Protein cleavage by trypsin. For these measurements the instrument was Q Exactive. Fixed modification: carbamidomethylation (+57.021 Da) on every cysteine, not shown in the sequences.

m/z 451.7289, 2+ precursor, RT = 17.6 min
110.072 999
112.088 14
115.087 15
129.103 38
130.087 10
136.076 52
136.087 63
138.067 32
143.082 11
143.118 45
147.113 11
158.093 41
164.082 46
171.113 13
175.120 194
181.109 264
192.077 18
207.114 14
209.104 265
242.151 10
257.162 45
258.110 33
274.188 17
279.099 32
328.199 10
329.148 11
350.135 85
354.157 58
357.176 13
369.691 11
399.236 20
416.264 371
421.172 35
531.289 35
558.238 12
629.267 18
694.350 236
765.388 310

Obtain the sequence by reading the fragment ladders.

The precursor, m/z 451.7289 with charge state 2+, has neutral mass 901.443 Da.

y ions: C-terminus first, starting mass water plus a proton (19.018):
y1 175.120: +156.102 = R
y2 274.188: +99.068 = V
y4 416.264: +142.076 = maybe A + A
y5 531.289: +115.025 = D
y6 694.350: +163.061 = Y
y7 765.388: +71.038 = A
MH+ - last y ion: 137.06 = H

b series, reading in from the N-terminus, initial value a proton (1.007):
b2 209.104: +208.097 = a gap that may be A + H (this step gives no order)
b 558.238: +349.134 = a gap that may be W + Y (this step gives no order)
b 629.267: +71.029 = A
Final b -> MH+ less water: 255.17 = a gap that may be R + V (this step gives no order)

Between the cleavages of b 558.238 and y 416.264, by the precursor mass: 71.04 = A

The peptide HAYDAAVR is the match, with a theoretical mass of 901.441 Da.

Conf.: confident, 99%
Peak identities: imm. H (110.072) | imm. R-17 (112.088) | internal AA-28 (115.087) | imm. Y (136.076) | internal AA (143.082) | internal AV-28 (143.118) | y1-17 (158.093) | internal AV (171.113) | y1 (175.120) | a2 (181.109) | b2 (209.104) | internal AAV (242.151) | y2-17 (257.162) | internal DAA (258.110) | y2 (274.188) | internal YD (279.099) | y3-17 (328.199) | internal AYD (350.135) | b3-18 (354.157) | internal DAAV (357.176) | y4-17 (399.236) | y4 (416.264) | internal AYDA (421.172) | y5 (531.289) | b5 (558.238) | b6 (629.267) | y6 (694.350) | y7 (765.388)